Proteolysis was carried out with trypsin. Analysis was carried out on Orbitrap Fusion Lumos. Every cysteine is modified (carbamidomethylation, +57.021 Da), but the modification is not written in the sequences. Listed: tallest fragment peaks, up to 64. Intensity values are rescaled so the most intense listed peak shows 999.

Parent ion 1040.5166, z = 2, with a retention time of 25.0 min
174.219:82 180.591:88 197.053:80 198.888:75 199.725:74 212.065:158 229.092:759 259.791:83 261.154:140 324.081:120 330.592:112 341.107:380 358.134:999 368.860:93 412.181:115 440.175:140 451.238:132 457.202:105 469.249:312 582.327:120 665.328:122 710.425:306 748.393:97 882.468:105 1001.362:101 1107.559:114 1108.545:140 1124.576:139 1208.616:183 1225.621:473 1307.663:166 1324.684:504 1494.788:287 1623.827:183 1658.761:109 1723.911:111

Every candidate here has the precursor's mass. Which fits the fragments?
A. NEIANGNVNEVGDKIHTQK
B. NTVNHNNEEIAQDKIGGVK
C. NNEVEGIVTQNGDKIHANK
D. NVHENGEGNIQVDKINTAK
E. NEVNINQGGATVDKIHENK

Best fit: C

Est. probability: 0.99
Fragment matches: {"261.154": "y2", "469.249": "y4", "582.327": "y5", "710.425": "y6", "882.468": "y8", "1124.576": "y10", "1225.621": "y11", "1324.684": "y12", "1494.788": "y14", "1623.827": "y15", "229.092": "b2", "358.134": "b3", "457.202": "b4", "451.238": "y4-H2O", "1307.663": "y12-NH3", "212.065": "b2-NH3", "341.107": "b3-NH3", "440.175": "b4-NH3"}